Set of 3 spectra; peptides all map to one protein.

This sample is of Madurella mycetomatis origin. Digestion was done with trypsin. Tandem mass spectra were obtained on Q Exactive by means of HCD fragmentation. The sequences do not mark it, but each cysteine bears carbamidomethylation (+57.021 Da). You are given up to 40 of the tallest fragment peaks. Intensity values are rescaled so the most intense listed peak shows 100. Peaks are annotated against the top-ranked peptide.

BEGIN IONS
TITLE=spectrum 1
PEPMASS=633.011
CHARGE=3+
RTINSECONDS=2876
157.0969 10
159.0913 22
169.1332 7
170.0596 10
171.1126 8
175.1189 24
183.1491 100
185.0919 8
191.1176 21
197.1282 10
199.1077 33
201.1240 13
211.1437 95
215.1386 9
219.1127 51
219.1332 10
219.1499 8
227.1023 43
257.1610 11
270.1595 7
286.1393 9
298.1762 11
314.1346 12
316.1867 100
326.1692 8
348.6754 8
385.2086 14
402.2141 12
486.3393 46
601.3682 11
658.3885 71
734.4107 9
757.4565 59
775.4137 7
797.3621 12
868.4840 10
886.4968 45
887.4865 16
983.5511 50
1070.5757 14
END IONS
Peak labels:
159.0913	immonium W
175.1189	y1
257.1610	y2-NH3
286.1393	int EVG
298.1762	int SPI
314.1346	int SPE
326.1692	int PEV
348.6754	b6-H2O++
385.2086	int SSPI
486.3393	y4
601.3682	y5
658.3885	y6
757.4565	y7
868.4840	y8-H2O
886.4968	y8
983.5511	y9
1070.5757	y10
Match: WKQSSPISPEVGDLVVR
Probability: 99%
Next best: none

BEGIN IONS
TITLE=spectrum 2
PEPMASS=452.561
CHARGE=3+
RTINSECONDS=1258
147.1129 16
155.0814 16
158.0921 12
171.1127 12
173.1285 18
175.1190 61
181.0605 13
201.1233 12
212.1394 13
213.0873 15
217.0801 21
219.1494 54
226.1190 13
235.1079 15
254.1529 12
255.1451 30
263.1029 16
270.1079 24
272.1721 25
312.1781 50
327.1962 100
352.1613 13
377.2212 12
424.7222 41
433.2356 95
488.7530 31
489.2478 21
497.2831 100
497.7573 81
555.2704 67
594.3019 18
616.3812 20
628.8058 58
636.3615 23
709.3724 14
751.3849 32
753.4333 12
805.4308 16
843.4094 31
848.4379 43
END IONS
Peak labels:
158.0921	y1-NH3
175.1190	y1
213.0873	int PD
219.1494	a2
226.1190	int PQ
235.1079	int FD-CO
255.1451	y2-NH3
263.1029	int FD
272.1721	y2
327.1962	y5++
424.7222	y7-NH3++
433.2356	y7++
488.7530	y8-H2O++
489.2478	y8-NH3++
497.2831	y4
497.7573	y8++
555.2704	y9++
594.3019	int PDRPQ
628.8058	y10++
636.3615	y5-NH3
751.3849	y6-NH3
848.4379	y7-NH3
Match: VFDEPDRPQPR
Probability: 99%
Next best: none

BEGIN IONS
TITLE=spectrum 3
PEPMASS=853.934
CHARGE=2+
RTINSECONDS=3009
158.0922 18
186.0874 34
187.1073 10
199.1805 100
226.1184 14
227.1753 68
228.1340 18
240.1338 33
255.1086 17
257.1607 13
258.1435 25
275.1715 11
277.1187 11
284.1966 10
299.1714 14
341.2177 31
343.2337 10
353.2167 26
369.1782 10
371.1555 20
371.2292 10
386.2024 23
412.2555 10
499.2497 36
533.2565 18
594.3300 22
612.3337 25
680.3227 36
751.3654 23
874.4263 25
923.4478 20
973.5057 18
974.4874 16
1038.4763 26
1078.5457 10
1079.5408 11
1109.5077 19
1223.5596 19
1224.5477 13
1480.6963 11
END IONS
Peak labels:
158.0922	int NA-CO
186.0874	int NA
199.1805	a2
227.1753	b2
228.1340	int IN
257.1607	y2-H2O
258.1435	y2-NH3
275.1715	y2
277.1187	int FE
284.1966	b3
299.1714	int INA
343.2337	a4
353.2167	b4-H2O
371.2292	b4
386.2024	y3-H2O
533.2565	y4
680.3227	y5
751.3654	y6
923.4478	y8
1038.4763	y9
1109.5077	y10
1223.5596	y11
1480.6963	y14
Match: ILGSINADATAFEEQK
Probability: 99%
Next best: none

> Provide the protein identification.
Aspartate-semialdehyde dehydrogenase (MMYC01_207305, A0A175VYF7).

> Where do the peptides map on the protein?
WKQSSPISPEVGDLVVR (1-17), ILGSINADATAFEEQK (166-181), VFDEPDRPQPR (243-253).

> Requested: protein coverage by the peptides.
Sequence coverage: 44/309 residues, 14%.